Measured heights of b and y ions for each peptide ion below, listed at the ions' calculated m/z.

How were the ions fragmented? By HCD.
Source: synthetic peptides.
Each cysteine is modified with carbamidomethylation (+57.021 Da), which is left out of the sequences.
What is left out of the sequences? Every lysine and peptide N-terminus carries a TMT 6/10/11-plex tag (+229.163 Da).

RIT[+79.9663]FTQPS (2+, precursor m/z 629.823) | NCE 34
106.050/6.00 (y1)
203.103/100.00 (y2)
331.161/3.00 (y3)
386.271/9.00 (b1)
414.223/2.00 (b4++)
432.209/5.00 (y4)
464.746/12.00 (b5++)
499.355/6.00 (b2)
528.776/34.01 (b6++)
1056.544/5.00 (b6)

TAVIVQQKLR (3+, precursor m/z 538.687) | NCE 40
175.119/47.00 (y1)
288.203/7.00 (y2)
323.234/2.00 (y3++)
331.218/18.01 (b1)
387.263/3.00 (y4++)
402.255/39.99 (b2)
451.293/5.00 (y5++)
500.827/8.00 (y6++)
501.323/100.00 (b3)
557.369/12.00 (y7++)
606.903/11.00 (y8++)
614.407/75.98 (b4)
642.422/23.00 (y9++)
645.461/4.00 (y3)
663.929/14.00 (b8++)
713.476/28.00 (b5)
720.471/15.00 (b9++)
773.519/9.00 (y4)
841.534/13.00 (b6)
901.578/18.01 (y5)
969.593/5.00 (b7)
1000.646/24.00 (y6)
1113.731/18.99 (y7)
1212.799/5.00 (y8)
1283.836/7.00 (y9)

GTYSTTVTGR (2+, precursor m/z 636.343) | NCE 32
175.119/79.98 (y1)
232.140/16.00 (y2)
287.192/29.00 (b1)
333.188/18.99 (y3)
388.239/34.01 (b2)
432.257/9.00 (y4)
533.304/18.01 (y5)
551.303/31.01 (b3)
634.352/13.00 (y6)
638.335/25.00 (b4)
721.384/48.00 (y7)
739.382/39.99 (b5)
840.430/100.00 (b6)
884.447/38.99 (y8)
939.498/98.00 (b7)
985.495/34.01 (y9)
1040.546/42.99 (b8)
1097.568/43.99 (b9)

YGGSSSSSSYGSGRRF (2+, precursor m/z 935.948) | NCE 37
322.187/20.00 (y2)
393.234/37.33 (b1)
450.255/13.33 (b2)
478.288/4.00 (y3)
507.276/8.00 (b3)
535.310/2.67 (y4)
594.308/12.00 (b4)
679.363/4.00 (y6)
681.341/10.67 (b5)
711.324/2.67 (y14++)
739.835/5.33 (y15++)
768.373/10.67 (b6)
775.358/13.33 (b14++)
842.427/5.33 (y7)
853.408/100.00 (b15++)
855.405/8.00 (b7)
929.459/4.00 (y8)
942.437/6.67 (b8)
1016.491/4.00 (y9)
1029.469/8.00 (b9)
1103.523/4.00 (y10)
1190.555/2.67 (y11)
1192.532/5.33 (b10)
1249.553/4.00 (b11)
1336.585/4.00 (b12)
1393.607/4.00 (b13)
1478.662/4.00 (y15)
1549.708/5.33 (b14)

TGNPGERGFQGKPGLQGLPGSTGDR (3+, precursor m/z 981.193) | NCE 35
175.119/100.00 (y1)
502.282/28.56 (b3)
689.321/57.13 (y7)
844.468/57.13 (b12++)
859.427/28.56 (y9)
1042.076/14.28 (b16++)
1070.587/42.85 (b17++)
1079.090/14.28 (y19++)
1127.129/42.85 (b18++)
1220.648/14.28 (y22++)
1254.644/57.13 (y13)
1306.181/28.56 (y24++)
1384.230/85.69 (b24++)

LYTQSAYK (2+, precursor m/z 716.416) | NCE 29
343.254/93.99 (b1)
376.276/43.99 (y1)
506.318/60.99 (b2)
539.339/42.99 (y2)
607.365/30.00 (b3)
610.376/28.00 (y3)
697.408/52.98 (y4)
735.424/38.99 (b4)
822.456/22.00 (b5)
825.467/30.00 (y5)
893.493/31.01 (b6)
926.514/66.99 (y6)
1056.556/34.01 (b7)
1089.578/100.00 (y7)

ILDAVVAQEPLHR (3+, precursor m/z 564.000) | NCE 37
175.119/17.00 (y1)
261.661/7.00 (y4++)
312.178/7.00 (y2)
343.254/7.00 (b1)
425.262/4.00 (y3)
425.730/3.00 (y7++)
456.338/5.00 (b2)
475.264/1.00 (y8++)
522.315/66.99 (y4)
571.365/47.00 (b3)
642.402/100.00 (b4)
651.357/26.00 (y5)
741.471/100.00 (b5)
779.416/27.00 (y6)
840.539/18.99 (b6)
850.453/46.00 (y7)
911.576/8.00 (b7)
949.521/18.01 (y8)
1039.635/1.00 (b8)
1168.677/1.00 (b9)

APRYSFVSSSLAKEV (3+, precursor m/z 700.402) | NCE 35
277.684/26.04 (b3++)
301.207/31.26 (b1)
359.216/5.21 (b4++)
394.758/4.17 (y5++)
402.732/9.38 (b5++)
476.266/22.91 (b6++)
525.800/32.30 (b7++)
569.316/29.17 (b8++)
604.387/57.27 (y3)
612.832/31.26 (b9++)
656.348/62.51 (b10++)
675.424/100.00 (y4)
691.890/10.41 (y11++)
712.890/48.96 (b11++)
748.409/34.38 (b12++)
788.508/31.26 (y5)
804.457/4.17 (b5)
875.540/28.13 (y6)
899.999/25.00 (y14++)
927.038/6.25 (b13++)
951.525/9.38 (b6)
962.572/32.30 (y7)
1049.604/48.96 (y8)
1050.593/26.04 (b7)
1137.625/4.17 (b8)
1148.672/8.34 (y9)
1224.657/4.17 (b9)
1311.689/8.34 (b10)
1495.811/8.34 (b12)

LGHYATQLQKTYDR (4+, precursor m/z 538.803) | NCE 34
175.119/32.64 (y1)
269.171/51.03 (b3++)
343.254/4.08 (b1)
350.703/42.85 (b4++)
386.221/34.69 (b5++)
400.276/30.62 (b2)
436.745/8.16 (b6++)
456.261/10.21 (y5++)
500.774/8.16 (b7++)
520.290/32.64 (y6++)
537.335/100.00 (b3)
554.257/4.08 (y4)
557.316/4.08 (b8++)
576.832/38.77 (y7++)
640.862/32.64 (y8++)
660.031/4.08 (b13+++)
691.385/83.69 (y9++)
700.398/6.12 (b4)
726.904/65.28 (y10++)
771.435/4.08 (b5)
808.436/16.32 (y11++)

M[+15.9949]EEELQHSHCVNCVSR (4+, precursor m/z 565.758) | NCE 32
175.119/13.00 (y1)
261.129/3.00 (y4++)
262.151/23.00 (y2)
361.219/22.00 (y3)
367.684/2.00 (y6++)
377.206/7.00 (b1)
419.185/4.00 (y10+++)
456.213/7.00 (b9+++)
499.566/3.00 (y12+++)
506.248/17.00 (b2)
509.557/24.00 (b10+++)
516.229/6.00 (y8++)
521.250/34.01 (y4)
542.581/6.00 (y13+++)
559.745/12.00 (y9++)
571.771/6.00 (b7++)
580.594/14.00 (b12+++)
615.287/9.00 (b8++)
628.275/34.01 (y10++)
635.291/100.00 (b3)
692.304/12.00 (y11++)
734.361/18.99 (y6)
748.846/14.00 (y12++)
763.832/14.00 (b10++)
764.333/50.00 (b4)
813.367/13.00 (y13++)
870.388/8.00 (b12++)
877.417/13.00 (b5)
894.392/13.00 (y7)
1005.476/7.00 (b6)
1031.451/8.00 (y8)
1118.483/5.00 (y9)